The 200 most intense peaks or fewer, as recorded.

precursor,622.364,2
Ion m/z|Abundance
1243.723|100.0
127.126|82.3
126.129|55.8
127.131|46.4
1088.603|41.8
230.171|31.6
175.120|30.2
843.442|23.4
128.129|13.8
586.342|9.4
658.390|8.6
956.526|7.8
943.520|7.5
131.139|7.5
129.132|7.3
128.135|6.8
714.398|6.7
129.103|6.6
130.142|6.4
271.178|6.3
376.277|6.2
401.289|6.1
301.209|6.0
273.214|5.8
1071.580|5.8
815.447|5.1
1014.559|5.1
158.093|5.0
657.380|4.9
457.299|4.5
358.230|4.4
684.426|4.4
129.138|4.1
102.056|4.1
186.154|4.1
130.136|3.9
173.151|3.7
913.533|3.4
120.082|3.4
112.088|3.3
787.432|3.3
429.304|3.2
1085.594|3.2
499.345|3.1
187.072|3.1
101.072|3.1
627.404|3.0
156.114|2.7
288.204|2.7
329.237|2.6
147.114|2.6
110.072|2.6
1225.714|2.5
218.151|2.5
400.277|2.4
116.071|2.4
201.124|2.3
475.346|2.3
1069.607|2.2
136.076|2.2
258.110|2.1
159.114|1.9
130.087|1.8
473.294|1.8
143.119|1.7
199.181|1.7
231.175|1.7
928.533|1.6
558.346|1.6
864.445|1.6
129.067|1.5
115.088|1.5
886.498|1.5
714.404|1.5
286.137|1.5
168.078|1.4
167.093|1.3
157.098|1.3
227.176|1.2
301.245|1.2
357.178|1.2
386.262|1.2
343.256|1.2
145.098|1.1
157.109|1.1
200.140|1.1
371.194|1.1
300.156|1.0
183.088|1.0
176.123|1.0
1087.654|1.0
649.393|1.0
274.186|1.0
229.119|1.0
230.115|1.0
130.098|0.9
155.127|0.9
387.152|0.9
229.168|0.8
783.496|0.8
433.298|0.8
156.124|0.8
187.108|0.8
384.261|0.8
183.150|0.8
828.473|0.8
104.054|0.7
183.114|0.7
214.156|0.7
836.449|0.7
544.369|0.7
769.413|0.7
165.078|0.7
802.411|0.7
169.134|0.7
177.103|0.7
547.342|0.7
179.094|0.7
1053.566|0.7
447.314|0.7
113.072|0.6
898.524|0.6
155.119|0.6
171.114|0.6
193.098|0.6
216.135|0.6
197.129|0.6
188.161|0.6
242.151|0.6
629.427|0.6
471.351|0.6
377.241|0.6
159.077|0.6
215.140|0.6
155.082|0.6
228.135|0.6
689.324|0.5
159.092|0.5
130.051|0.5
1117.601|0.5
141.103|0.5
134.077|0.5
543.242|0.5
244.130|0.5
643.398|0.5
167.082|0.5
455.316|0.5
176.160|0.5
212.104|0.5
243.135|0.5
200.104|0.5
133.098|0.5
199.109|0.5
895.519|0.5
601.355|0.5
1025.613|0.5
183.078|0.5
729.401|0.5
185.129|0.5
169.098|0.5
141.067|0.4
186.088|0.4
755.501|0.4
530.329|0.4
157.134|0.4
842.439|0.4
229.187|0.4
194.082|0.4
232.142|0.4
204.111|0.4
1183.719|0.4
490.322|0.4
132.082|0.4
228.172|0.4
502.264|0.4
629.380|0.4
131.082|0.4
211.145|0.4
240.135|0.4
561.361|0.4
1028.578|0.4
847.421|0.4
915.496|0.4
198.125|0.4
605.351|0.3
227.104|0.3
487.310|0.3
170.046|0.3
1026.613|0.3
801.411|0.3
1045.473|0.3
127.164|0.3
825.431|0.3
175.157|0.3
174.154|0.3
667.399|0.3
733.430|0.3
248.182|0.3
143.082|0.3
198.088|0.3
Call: [TMT6plex]-AGVEAGEIIR - 0.99
Formula: C51[13C]4H95N14[15N]O17
Share of listed intensity explained: 72%
Bond coverage: 9 of 9
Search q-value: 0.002
Residues whose order the peaks leave open: none
Matched peaks:
  102.056 imm E
  112.088 imm R-NH3
  126.129 reporter
  127.126 reporter
  127.131 reporter
  128.129 reporter
  128.135 reporter
  129.132 reporter
  129.138 reporter
  130.136 reporter
  130.142 reporter
  131.139 reporter
  157.109 y1-H2O
  158.093 y1-NH3
  175.120 y1
  176.123 y1 isotope
  230.171 intact tag
  231.175 intact tag isotope
  258.110 int. EAG
  271.178 y2-NH3
  273.214 a1
  288.204 y2
  300.156 int. VEA
  301.209 b1
  357.178 int. GVEA
  358.230 b2
  371.194 int. AGEI
  384.261 y3-NH3
  387.152 int. EAGE
  401.289 y3
  429.304 a3
  457.299 b3
  530.329 y4
  558.346 a4
  586.342 b4
  629.380 a5
  657.380 b5
  658.390 y6
  714.398 b6
  787.432 y7
  815.447 a7
  825.431 b7-H2O
  843.442 b7
  886.498 y8
  928.533 a8
  943.520 y9
  956.526 b8
  1069.607 b9
  1243.723 prec

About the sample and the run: Sample from Cupriavidus necator H16. Conditions of this sample: strain: H16; material: cells. The proteins underwent trypsin digestion. The mass spectrometer was Q Exactive. Processing: isotope clusters collapsed and converted to charge 1; other peaks left as measured.